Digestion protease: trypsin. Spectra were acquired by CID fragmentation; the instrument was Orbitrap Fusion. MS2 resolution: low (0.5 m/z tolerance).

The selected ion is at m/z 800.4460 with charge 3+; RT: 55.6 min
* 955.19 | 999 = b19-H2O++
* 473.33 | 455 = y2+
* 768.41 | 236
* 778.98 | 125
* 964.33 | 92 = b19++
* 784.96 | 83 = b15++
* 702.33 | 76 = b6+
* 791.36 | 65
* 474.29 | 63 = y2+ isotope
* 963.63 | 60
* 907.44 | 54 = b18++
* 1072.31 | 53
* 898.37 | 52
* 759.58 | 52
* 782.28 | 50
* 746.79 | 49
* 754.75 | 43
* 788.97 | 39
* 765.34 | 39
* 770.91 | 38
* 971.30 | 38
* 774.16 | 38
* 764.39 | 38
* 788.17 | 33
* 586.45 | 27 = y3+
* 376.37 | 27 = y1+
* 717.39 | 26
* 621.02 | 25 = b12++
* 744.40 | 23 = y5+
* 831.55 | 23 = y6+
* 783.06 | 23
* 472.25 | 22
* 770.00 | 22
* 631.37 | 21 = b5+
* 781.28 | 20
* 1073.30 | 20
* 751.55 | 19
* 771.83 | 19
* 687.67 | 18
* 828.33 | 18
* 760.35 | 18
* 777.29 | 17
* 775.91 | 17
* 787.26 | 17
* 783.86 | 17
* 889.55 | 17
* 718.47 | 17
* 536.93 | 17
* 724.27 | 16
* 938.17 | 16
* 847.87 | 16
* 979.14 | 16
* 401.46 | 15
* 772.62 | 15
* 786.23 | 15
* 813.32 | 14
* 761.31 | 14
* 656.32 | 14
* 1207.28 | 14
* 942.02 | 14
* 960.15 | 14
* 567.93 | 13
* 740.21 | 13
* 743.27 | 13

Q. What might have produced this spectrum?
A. (+229.16)-SAATAAPTATPAAQESGTIPK(+229.16)
Match confidence: secure

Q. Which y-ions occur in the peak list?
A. y1, y2, y3, y5 and y6.

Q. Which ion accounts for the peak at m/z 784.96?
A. The peak at m/z 784.96 is the ion b15++, which here means the first 15 residues (SAATAAPTATPAAQE), charge 2+.

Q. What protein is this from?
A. Alkyldihydroxyacetonephosphate synthase, peroxisomal (AGPS, O00116), residues 65 to 85.

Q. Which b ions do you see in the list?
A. b5, b6, b12, b15, b18 and b19.